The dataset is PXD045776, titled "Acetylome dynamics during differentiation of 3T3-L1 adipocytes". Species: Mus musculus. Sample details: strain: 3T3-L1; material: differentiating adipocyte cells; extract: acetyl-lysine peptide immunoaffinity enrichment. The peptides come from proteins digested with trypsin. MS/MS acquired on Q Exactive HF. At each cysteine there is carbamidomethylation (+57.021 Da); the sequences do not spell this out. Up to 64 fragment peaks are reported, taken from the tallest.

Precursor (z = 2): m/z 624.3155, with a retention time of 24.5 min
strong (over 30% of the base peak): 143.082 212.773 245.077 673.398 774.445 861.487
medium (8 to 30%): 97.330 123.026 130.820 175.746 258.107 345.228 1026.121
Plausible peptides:
#1 AADESTGSIAK(+42.01)R [0.99]
Error: +0.9 ppm
Cleavages seen: 6 of 11
Cleavage: one end was not made by the enzyme
Residues the ladder does not order: G7-A10, K11-R12
Ions assigned:
b2 143.082
int. DE 245.077
b3 258.107
y2 345.228
y6 673.398
y7 774.445
y8 861.487